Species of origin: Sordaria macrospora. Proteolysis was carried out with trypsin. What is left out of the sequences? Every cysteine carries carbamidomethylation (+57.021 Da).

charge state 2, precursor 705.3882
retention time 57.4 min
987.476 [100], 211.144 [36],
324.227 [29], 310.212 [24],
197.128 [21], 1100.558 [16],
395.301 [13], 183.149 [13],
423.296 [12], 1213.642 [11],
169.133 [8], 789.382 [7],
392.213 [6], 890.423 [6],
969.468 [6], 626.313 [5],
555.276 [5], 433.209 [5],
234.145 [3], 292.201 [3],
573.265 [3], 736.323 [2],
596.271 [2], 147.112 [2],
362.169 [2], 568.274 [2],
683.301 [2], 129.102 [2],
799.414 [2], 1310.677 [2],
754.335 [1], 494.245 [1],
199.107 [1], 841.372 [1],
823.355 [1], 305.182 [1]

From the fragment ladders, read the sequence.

Given a precursor m/z of 705.3882 and a charge of 2+, the neutral mass equals 1408.762 Da.

y ions: C-terminus first, starting mass water plus a proton (19.018):
y1 147.112: +128.094 = K
y2 234.145: +87.033 = S
y3 305.182: +71.037 = A
y4 392.213: +87.031 = S
y5 555.276: +163.063 = Y
y6 626.313: +71.037 = A
y7 789.382: +163.069 = Y
y8 890.423: +101.041 = T
y9 987.476: +97.053 = P
y10 1100.558: +113.082 = L/I
y11 1213.642: +113.084 = L/I
How far from the last y ion to MH+? 196.13 = possibly P + V (order not shown)

From a start of one proton (1.007), the b ions read from the N-terminal end:
b2 197.128: +196.121 = possibly P + V (order not shown)
b3 310.212: +113.084 = L/I
b4 423.296: +113.084 = L/I

The steps fix <196.121>LLPTYAYSASK, where a mass stands for residues that they leave open. L is written for L/I.

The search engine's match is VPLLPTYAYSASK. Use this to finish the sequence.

The gap of 196.121 is VP, calculated 196.121.
Calculated mass 1408.760 Da; observed 1408.762 Da.

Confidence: very high
Matched peaks: {"y1-H2O": 129.102, "y1": 147.112, "a2": 169.133, "internal PL-CO": 183.149, "b2": 197.128, "internal PT": 199.107, "internal PL": 211.144, "y2": 234.145, "b3-H2O": 292.201, "y3": 305.182, "b3": 310.212, "internal PLL": 324.227, "internal PTY": 362.169, "y4": 392.213, "a4": 395.301, "b4": 423.296, "internal PTYA": 433.209, "y9^2+": 494.245, "y5": 555.276, "internal PTYAY": 596.271, "y6": 626.313, "internal PTYAYS": 683.301, "y7": 789.382, "y8": 890.423, "y9-H2O": 969.468, "y9": 987.476, "y10": 1100.558, "y11": 1213.642}